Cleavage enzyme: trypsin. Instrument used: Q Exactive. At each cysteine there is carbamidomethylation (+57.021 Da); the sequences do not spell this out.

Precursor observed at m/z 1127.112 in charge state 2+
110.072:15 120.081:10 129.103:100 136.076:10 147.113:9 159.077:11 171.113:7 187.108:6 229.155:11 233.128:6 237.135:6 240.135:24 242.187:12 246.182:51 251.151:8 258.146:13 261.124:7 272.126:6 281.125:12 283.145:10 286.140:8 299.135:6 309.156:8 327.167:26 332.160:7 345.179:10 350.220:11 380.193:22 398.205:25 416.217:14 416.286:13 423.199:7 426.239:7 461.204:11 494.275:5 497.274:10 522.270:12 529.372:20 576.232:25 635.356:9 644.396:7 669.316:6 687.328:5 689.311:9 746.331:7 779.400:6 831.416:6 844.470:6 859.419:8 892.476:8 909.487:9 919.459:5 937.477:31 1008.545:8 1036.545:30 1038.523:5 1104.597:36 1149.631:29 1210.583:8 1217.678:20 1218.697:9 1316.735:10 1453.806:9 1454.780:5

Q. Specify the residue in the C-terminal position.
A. Valine, symbol V.

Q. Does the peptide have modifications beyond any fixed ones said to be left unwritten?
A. No, none.

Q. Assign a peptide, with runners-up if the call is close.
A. ASVSAVGDLHVLPYAEDLGLKV (99%)

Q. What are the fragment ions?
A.
| m/z | ion |
|---|---|
| 246.182 | y2 |
| 1104.597 | y10 |
| 937.477 | b10 |
| 1036.545 | b11 |
| 1149.631 | b12 |
| 327.167 | b4-H2O |
| 576.232 | int. PYAED |
| 398.205 | b5-H2O |
| 240.135 | b3-H2O |
| 529.372 | y5 |
| 1217.678 | y11 |
| 110.072 | H immonium |
| 416.217 | b5 |
| 416.286 | y4 |
| 258.146 | b3 |
| 242.187 | int. LK |
| 350.220 | int. LHV |
| 229.155 | y2-NH3 |
| 159.077 | b2 |
| 461.204 | int. PYAE |
| 136.076 | Y immonium |
| 345.179 | b4 |
| 1316.735 | y12 |
| 497.274 | b6-H2O |
| 689.311 | int. PYAEDL |
| 909.487 | a10 |
| 1453.806 | y13 |
| 1008.545 | a11 |
| 286.140 | int. GDL |
| 251.151 | int. LH |
| 261.124 | int. PY |
| 423.199 | int. GDLH |
| 171.113 | int. AV |
| 332.160 | int. PYA |
| 644.396 | y6 |
| 669.316 | b8-H2O |
| 844.470 | y8 |
| 233.128 | int. PY-CO |
| 237.135 | int. HV |
| 187.108 | int. SV |
| 272.126 | int. VGD |
| 687.328 | b8 |

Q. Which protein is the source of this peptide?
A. Cytochrome b-c1 complex subunit 2, mitochondrial (ucr-1, O60044), residues 433 to 454.

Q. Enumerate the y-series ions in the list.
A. y2, y4, y5, y6, y8, y10, y11, y12 and y13.